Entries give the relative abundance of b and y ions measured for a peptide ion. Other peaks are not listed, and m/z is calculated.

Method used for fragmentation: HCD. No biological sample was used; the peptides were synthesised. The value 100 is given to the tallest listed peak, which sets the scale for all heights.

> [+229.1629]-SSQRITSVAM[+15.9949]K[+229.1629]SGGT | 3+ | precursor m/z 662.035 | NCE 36
mz:120.066 int:10 y1
mz:177.087 int:7 y2
mz:317.202 int:28 b1
mz:321.140 int:10 y4
mz:344.701 int:90 b4++
mz:401.243 int:14 b5++
mz:404.234 int:21 b2
mz:451.766 int:14 b6++
mz:495.283 int:31 b7++
mz:532.293 int:24 b3
mz:544.817 int:41 b8++
mz:580.335 int:55 b9++
mz:653.853 int:10 b10++
mz:678.398 int:66 y5
mz:688.394 int:17 b4
mz:825.434 int:14 y6
mz:832.482 int:100 b11++
mz:896.471 int:41 y7
mz:1088.626 int:7 b8
mz:1159.663 int:14 b9

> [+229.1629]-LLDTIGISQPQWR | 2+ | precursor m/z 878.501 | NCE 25
mz:175.119 int:14 y1
mz:343.254 int:38 b1
mz:361.198 int:3 y2
mz:456.338 int:25 b2
mz:571.365 int:100 b3
mz:586.310 int:26 y4
mz:672.413 int:19 b4
mz:714.368 int:8 y5
mz:785.497 int:30 b5
mz:801.400 int:26 y6
mz:842.518 int:15 b6
mz:914.484 int:7 y7
mz:955.603 int:21 b7
mz:971.506 int:39 y8
mz:1042.635 int:8 b8
mz:1084.590 int:11 y9
mz:1170.693 int:22 b9
mz:1185.637 int:76 y10
mz:1300.664 int:23 y11
mz:1395.804 int:5 b11
mz:1413.749 int:29 y12
mz:1581.884 int:5 b12

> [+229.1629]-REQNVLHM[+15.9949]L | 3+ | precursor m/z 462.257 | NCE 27
mz:279.137 int:24 y2
mz:379.211 int:4 b4++
mz:416.196 int:4 y3
mz:428.746 int:18 b5++
mz:485.288 int:94 b6++
mz:553.817 int:100 b7++
mz:627.335 int:2 b8++
mz:969.568 int:8 b6

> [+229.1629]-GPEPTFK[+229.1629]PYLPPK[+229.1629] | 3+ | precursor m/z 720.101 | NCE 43
mz:237.168 int:2 y2++
mz:285.694 int:3 y3++
mz:287.192 int:21 b1
mz:376.276 int:82 y1
mz:384.244 int:3 b2
mz:473.328 int:51 y2
mz:513.287 int:35 b3
mz:570.381 int:100 y3
mz:608.361 int:33 b7++
mz:610.340 int:3 b4
mz:650.923 int:3 y7++
mz:656.887 int:4 b8++
mz:683.465 int:7 y4
mz:711.387 int:9 b5
mz:738.419 int:17 b9++
mz:794.961 int:6 b10++
mz:823.508 int:4 y10++
mz:858.456 int:10 b6
mz:936.555 int:2 y12++
mz:943.581 int:8 y6
mz:1215.714 int:3 b7
mz:1475.830 int:2 b9

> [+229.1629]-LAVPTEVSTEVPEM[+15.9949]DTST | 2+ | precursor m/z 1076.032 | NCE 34
mz:207.098 int:2 y2
mz:343.254 int:13 b1
mz:414.291 int:34 b2
mz:513.360 int:100 b3
mz:570.208 int:5 y5
mz:711.460 int:6 b5
mz:796.303 int:74 y7
mz:840.503 int:33 b6
mz:895.371 int:12 y8
mz:939.571 int:28 b7
mz:1026.603 int:11 b8
mz:1127.651 int:8 b9
mz:1256.694 int:65 b10
mz:1355.762 int:63 b11

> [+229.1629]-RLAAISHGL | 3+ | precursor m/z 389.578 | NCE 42
mz:132.102 int:56 y1
mz:189.123 int:19 y2
mz:193.639 int:25 b1++
mz:250.181 int:8 b2++
mz:285.700 int:32 b3++
mz:321.218 int:100 b4++
mz:326.182 int:11 y3
mz:377.760 int:49 b5++
mz:386.271 int:17 b1
mz:413.214 int:5 y4
mz:421.276 int:44 b6++
mz:499.355 int:4 b2
mz:570.393 int:25 b3
mz:641.430 int:66 b4
mz:754.514 int:10 b5

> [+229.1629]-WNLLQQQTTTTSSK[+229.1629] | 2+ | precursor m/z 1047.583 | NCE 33
mz:376.276 int:40 y1
mz:416.250 int:52 b1
mz:463.308 int:38 y2
mz:530.292 int:77 b2
mz:550.340 int:45 y3
mz:643.377 int:98 b3
mz:651.387 int:41 y4
mz:752.435 int:39 y5
mz:756.461 int:100 b4
mz:853.483 int:39 y6
mz:884.519 int:65 b5
mz:954.531 int:55 y7
mz:1012.578 int:38 b6
mz:1082.589 int:41 y8
mz:1140.636 int:25 b7
mz:1210.648 int:40 y9
mz:1241.684 int:16 b8
mz:1338.706 int:45 y10
mz:1342.732 int:7 b9
mz:1443.779 int:5 b10
mz:1451.790 int:31 y11
mz:1564.874 int:9 y12
mz:1678.917 int:10 y13